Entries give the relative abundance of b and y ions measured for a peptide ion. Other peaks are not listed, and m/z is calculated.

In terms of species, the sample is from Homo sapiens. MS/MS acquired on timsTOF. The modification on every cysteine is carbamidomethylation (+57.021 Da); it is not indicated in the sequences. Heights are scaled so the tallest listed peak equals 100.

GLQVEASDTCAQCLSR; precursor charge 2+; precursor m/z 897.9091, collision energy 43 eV
262.151 80 y2
299.171 80 b3
535.266 9 y4
598.320 63 b6
663.324 100 y5
734.361 54 y6
894.392 38 y7
995.440 37 y8
1110.467 45 y9

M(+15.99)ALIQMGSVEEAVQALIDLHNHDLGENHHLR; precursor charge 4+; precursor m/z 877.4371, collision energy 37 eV
219.080 55 b2
332.164 100 b3
445.248 68 b4
545.773 52 y9^2+
573.307 13 b5
676.364 56 y5
704.347 55 b6
739.853 71 y12^2+
761.368 26 b7
796.395 100 y13^2+
805.406 41 y6
848.400 54 b8
853.909 35 y14^2+
862.428 20 y7
910.451 32 y15^2+
947.469 22 b9
966.993 41 y16^2+
975.512 13 y8
1002.512 44 y17^2+
1066.541 39 y18^2+
1076.511 44 b10
1090.539 30 y9
1116.075 60 y19^2+
1151.594 61 y20^2+
1205.554 14 b11
1216.115 41 y21^2+
1276.591 37 b12
1280.636 46 y22^2+

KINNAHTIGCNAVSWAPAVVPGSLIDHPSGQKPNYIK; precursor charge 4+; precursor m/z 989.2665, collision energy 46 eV
475.264 21 b9^2+
541.309 20 b5
634.356 48 y5
647.820 83 b12^2+
678.368 17 b6
692.354 67 y12^2+
697.354 78 b13^2+
740.870 70 b14^2+
833.910 100 b15^2+
869.428 73 b16^2+
877.465 64 y16^2+
917.954 54 b17^2+
925.992 50 y17^2+
975.526 90 y18^2+
1052.542 71 b20^2+
1109.105 49 y21^2+
1281.179 38 y24^2+
1294.632 46 b12

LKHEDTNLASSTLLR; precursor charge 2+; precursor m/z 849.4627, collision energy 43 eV
379.245 100 b3
623.315 51 b5
747.436 53 y7
838.405 28 b7
974.563 57 y9
1022.527 10 b9
1075.611 40 y10
1190.638 24 y11
1319.680 98 y12
1523.806 87 b14

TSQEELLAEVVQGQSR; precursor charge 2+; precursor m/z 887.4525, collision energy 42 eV
262.151 21 y2
317.146 17 b3
390.210 30 y3
446.188 17 b4
447.231 34 y4
575.231 89 b5
575.290 63 y5
674.358 66 y6
688.315 73 b6
773.426 60 y7
801.399 54 b7
872.436 25 b8
902.469 85 y8
973.506 100 y9
1001.479 18 b9
1086.590 27 y10
1100.547 6 b10
1199.615 14 b11
1199.674 8 y11
1328.717 19 y12
1457.759 12 y13
1585.818 8 y14

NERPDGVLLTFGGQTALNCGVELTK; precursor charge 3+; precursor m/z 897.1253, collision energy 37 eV
361.245 24 y3
400.194 42 b3
460.729 51 y8^2+
490.287 43 y4
497.769 50 b9^2+
517.271 51 y9^2+
548.293 35 b10^2+
603.313 100 y11^2+
612.274 50 b5
646.377 26 y6
650.338 48 b12^2+
667.343 32 y12^2+
678.849 55 b13^2+
695.853 36 y13^2+
724.364 45 y14^2+
742.878 26 b14^2+
768.363 5 b7
793.402 36 b15^2+
797.898 20 y15^2+
806.408 39 y7
828.921 72 b16^2+
848.422 18 y16^2+
881.448 39 b8
920.451 22 y8
942.484 33 b18^2+
994.532 30 b9
1022.499 13 b19^2+
1033.535 28 y9
1100.544 56 b21^2+
1104.572 38 y10
1165.066 30 b22^2+
1205.620 6 y11
1242.648 13 b11
1299.669 43 b12
1447.721 20 y14
1484.749 35 b14

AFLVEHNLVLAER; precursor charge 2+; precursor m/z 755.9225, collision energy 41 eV
219.113 35 b2
332.197 42 b3
488.283 49 y4
560.308 65 b5
587.351 79 y5
811.410 22 b7
814.478 100 y7
924.494 45 b8
951.537 35 y8
1080.580 27 y9
1179.648 19 y10

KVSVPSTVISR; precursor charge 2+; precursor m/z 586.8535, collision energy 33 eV
228.171 21 b2
315.203 40 b3
414.271 25 b4
662.383 22 y6
759.436 100 y7
798.472 22 b8
858.504 4 y8
945.536 39 y9
1044.605 15 y10

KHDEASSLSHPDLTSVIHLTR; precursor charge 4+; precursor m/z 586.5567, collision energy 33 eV
320.200 35 y5^2+
381.188 9 b3
389.251 22 y3
510.231 34 b4
520.317 85 y9^2+
526.310 100 y4
577.830 22 y10^2+
581.268 13 b5
626.356 61 y11^2+
639.394 18 y5
668.300 28 b6
694.886 48 y12^2+
709.339 18 b13^2+
738.402 40 y13^2+
738.462 74 y6
755.332 27 b7
794.944 30 y14^2+
803.379 36 b15^2+
825.494 30 y7
868.416 48 b8
926.542 21 y8
955.448 45 b9
1039.529 12 y19^2+
1039.626 19 y9
1092.507 19 b10
1251.706 13 y11

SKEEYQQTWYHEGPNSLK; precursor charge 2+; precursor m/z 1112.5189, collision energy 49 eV
347.229 69 y3
615.346 77 y6
637.283 100 b5
744.389 58 y7
881.448 35 y8
893.400 49 b7
1044.511 49 y9
1230.590 52 y10
1343.590 53 b10

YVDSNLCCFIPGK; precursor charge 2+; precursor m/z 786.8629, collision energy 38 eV
263.139 33 b2
301.187 100 y3
378.166 41 b3
414.271 28 y4
465.198 17 b4
561.340 42 y5
692.325 26 b6
721.370 38 y6
881.401 38 y7
994.485 32 y8
1108.528 28 y9
1310.587 30 y11

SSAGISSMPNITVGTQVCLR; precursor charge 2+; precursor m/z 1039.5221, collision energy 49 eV
288.203 56 y2
303.130 57 b4
416.214 31 b5
448.234 50 y3
503.246 22 b6
547.302 88 y4
590.278 17 b7
675.361 45 y5
721.319 27 b8
833.430 38 y7
1033.546 99 y9
1045.498 46 b11
1146.630 37 y10
1245.614 69 b13
1357.726 100 y12
1488.766 17 y13